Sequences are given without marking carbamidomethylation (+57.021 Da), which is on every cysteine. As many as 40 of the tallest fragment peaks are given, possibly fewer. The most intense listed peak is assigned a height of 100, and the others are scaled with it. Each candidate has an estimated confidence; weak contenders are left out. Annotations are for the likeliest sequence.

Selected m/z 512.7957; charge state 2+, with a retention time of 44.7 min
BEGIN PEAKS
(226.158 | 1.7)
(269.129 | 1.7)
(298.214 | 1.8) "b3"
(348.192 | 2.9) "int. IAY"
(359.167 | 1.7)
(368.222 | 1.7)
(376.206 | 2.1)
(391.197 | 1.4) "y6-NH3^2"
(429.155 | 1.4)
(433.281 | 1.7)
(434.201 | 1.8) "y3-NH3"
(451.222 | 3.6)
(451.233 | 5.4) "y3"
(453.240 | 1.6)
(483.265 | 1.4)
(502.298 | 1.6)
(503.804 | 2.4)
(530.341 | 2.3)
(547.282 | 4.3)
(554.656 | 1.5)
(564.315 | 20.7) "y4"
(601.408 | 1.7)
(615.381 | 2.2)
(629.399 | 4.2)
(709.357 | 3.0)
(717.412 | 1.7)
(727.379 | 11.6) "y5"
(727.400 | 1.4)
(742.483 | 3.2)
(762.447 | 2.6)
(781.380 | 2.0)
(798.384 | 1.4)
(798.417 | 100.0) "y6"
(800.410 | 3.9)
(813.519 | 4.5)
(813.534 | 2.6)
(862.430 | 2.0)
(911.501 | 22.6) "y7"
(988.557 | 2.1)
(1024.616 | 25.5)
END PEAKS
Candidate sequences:
* IIAYLFER (confidence 99%)
Chemical formula: C50H77N11O12
Intensity explained: 64%
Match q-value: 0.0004
Species: Chryseobacterium nematophagum
Stretches of unproven order: F6-R8

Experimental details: Sample organism: Chryseobacterium nematophagum. Sample details: material: culture supernatant (secreted proteins); time: overnight culture; extract: TCA precipitation. Digestion enzyme: trypsin. MS instrument: timsTOF HT.